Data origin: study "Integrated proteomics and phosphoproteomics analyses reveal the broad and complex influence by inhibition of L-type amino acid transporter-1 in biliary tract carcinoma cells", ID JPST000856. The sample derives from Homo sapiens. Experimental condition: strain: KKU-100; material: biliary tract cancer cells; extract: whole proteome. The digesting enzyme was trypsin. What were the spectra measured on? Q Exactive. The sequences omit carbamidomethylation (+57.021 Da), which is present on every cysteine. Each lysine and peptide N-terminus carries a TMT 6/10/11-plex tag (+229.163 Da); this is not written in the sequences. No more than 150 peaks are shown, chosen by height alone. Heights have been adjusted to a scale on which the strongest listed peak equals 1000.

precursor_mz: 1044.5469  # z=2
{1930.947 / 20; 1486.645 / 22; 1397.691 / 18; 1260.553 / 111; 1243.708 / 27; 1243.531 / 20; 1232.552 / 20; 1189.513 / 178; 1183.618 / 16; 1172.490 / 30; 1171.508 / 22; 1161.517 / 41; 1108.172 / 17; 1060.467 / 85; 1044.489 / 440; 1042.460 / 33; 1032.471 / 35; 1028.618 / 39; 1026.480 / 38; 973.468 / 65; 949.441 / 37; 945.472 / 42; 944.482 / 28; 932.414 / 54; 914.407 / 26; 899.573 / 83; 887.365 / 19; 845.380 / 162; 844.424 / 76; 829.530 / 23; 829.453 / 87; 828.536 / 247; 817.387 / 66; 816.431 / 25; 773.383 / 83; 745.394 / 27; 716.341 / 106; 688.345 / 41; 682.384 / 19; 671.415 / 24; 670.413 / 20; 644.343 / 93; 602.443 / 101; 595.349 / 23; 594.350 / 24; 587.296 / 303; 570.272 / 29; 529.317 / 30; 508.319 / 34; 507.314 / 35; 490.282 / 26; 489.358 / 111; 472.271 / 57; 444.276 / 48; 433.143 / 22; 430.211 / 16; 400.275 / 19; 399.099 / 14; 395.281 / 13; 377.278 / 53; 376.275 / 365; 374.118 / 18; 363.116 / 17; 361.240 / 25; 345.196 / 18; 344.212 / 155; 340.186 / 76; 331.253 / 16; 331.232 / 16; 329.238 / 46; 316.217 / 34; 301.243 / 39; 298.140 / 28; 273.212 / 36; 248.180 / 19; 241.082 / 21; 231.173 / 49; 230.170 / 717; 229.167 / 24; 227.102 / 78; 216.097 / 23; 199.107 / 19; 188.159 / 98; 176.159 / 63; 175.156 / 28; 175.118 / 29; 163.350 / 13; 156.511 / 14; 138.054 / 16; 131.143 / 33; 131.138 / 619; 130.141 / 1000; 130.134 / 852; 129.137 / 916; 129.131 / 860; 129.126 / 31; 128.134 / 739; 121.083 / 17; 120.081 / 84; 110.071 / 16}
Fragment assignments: 130.141 reporter ion, 129.137 reporter ion, 129.131 reporter ion, 130.134 reporter ion, 128.134 reporter ion, 230.170 tag ion, 131.138 reporter ion, 376.275 y1, 587.296 b3, 828.536 y5, 1189.513 b8, 845.380 b5, 344.212 b1, 489.358 y2, 1260.553 b9, 716.341 b4, 602.443 y3, 1060.467 b7, 899.573 y6, 227.102 internal PE, 340.186 internal PEL, 817.387 a5, 472.271 b2, 932.414 b6, 377.278 y1 M+1, 231.173 tag ion M+1, 444.276 a2, 688.345 a4, 1161.517 a8, 1028.618 y7, 1032.471 a7, 316.217 a1, 1042.460 b7-H2O, 131.143 reporter ion, 129.126 reporter ion, 1172.490 b8-NH3, 570.272 b3-NH3, 298.140 internal EAP, 1243.708 y9, 914.407 b6-H2O, 216.097 internal SQ, 1171.508 b8-H2O, 1486.645 b11, 1232.552 a9, 1243.531 b9-NH3, 199.107 internal PE-CO, 374.118 internal DEE
Likeliest peptide: NQDEESQEAPELLK, probability 0.99
PTMs: only the fixed ones; Calculated mass: 2087.0788 Da; Error: +0.2 ppm; Explained intensity: 80%; Backbone bonds with an ion: 12 of 13; Taxon: Homo sapiens; Measured neutral mass: 2087.079 Da; Order not shown by the fragments: P10-E11